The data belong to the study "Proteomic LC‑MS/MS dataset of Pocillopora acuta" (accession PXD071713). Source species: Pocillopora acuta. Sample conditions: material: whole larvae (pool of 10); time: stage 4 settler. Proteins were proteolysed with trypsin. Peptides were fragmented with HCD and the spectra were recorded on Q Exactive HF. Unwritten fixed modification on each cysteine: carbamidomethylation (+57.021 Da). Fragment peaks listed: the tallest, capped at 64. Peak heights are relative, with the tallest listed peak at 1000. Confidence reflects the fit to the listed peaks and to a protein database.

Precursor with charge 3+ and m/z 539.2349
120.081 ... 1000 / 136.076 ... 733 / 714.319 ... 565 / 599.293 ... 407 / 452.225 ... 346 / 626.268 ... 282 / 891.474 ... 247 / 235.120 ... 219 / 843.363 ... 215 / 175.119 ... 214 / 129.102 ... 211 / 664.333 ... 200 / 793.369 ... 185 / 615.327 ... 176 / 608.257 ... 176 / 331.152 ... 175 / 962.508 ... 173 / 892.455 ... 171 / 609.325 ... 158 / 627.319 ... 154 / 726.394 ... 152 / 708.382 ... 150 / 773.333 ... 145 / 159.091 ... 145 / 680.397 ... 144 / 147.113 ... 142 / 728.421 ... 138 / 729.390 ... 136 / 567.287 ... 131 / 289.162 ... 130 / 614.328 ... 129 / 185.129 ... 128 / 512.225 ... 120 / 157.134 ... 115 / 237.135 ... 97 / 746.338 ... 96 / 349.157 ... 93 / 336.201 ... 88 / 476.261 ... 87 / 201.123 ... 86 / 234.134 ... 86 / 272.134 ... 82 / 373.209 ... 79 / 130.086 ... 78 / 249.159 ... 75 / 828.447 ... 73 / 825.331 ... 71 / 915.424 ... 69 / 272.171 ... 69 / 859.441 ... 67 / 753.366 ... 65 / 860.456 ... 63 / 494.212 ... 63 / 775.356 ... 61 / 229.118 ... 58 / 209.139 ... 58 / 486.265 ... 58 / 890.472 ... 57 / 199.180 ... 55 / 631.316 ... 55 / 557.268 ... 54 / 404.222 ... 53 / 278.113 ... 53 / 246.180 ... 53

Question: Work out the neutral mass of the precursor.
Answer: Mass (neutral) 1614.683 Da, computed as (m/z − 1.00728) × 3.

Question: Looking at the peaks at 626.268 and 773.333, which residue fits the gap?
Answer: Subtraction gives 147.065, which matches the residue mass of phenylalanine (F) (147.068).

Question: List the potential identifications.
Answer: HPNYNFEDFYNR
ID confidence: 99%

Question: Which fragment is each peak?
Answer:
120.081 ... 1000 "Imm-F" / 136.076 ... 733 "Imm-Y" / 714.319 ... 565 "y5" / 599.293 ... 407 "y4" / 452.225 ... 346 "y3" / 626.268 ... 282 "b5" / 891.474 ... 247 "unknown" / 235.120 ... 219 "b2" / 843.363 ... 215 "y6" / 175.119 ... 214 "y1" / 129.102 ... 211 "unknown" / 664.333 ... 200 "unknown" / 793.369 ... 185 "unknown" / 615.327 ... 176 "unknown" / 608.257 ... 176 "b5-H2O" / 331.152 ... 175 "b3-H2O" / 962.508 ... 173 "unknown" / 892.455 ... 171 "unknown" / 609.325 ... 158 "unknown" / 627.319 ... 154 "unknown" / 726.394 ... 152 "unknown" / 708.382 ... 150 "unknown" / 773.333 ... 145 "b6" / 159.091 ... 145 "unknown" / 680.397 ... 144 "unknown" / 147.113 ... 142 "unknown" / 728.421 ... 138 "unknown" / 729.390 ... 136 "unknown" / 567.287 ... 131 "unknown" / 289.162 ... 130 "y2" / 614.328 ... 129 "unknown" / 185.129 ... 128 "unknown" / 512.225 ... 120 "b4" / 157.134 ... 115 "unknown" / 237.135 ... 97 "unknown" / 746.338 ... 96 "unknown" / 349.157 ... 93 "unknown" / 336.201 ... 88 "unknown" / 476.261 ... 87 "unknown" / 201.123 ... 86 "unknown" / 234.134 ... 86 "unknown" / 272.134 ... 82 "y2-NH3" / 373.209 ... 79 "unknown" / 130.086 ... 78 "unknown" / 249.159 ... 75 "unknown" / 828.447 ... 73 "unknown" / 825.331 ... 71 "unknown" / 915.424 ... 69 "unknown" / 272.171 ... 69 "unknown" / 859.441 ... 67 "unknown" / 753.366 ... 65 "unknown" / 860.456 ... 63 "unknown" / 494.212 ... 63 "b4-H2O" / 775.356 ... 61 "unknown" / 229.118 ... 58 "unknown" / 209.139 ... 58 "unknown" / 486.265 ... 58 "unknown" / 890.472 ... 57 "unknown" / 199.180 ... 55 "unknown" / 631.316 ... 55 "unknown" / 557.268 ... 54 "unknown" / 404.222 ... 53 "unknown" / 278.113 ... 53 "internal NY" / 246.180 ... 53 "unknown"

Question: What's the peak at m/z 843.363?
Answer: The peak at m/z 843.363 belongs to y6, i.e. the last 6 residues (EDFYNR), charge 1+.

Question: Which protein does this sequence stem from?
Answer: Alanine--glyoxylate aminotransferase (pdam_00013805, A0A3M6T7K1, Pocillopora damicornis), residues 354 to 365; the same sequence is also encoded elsewhere (other genes: 1).

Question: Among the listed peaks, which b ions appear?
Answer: b2, b4, b5 and b6.

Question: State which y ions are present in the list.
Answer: y1, y2, y3, y4, y5 and y6.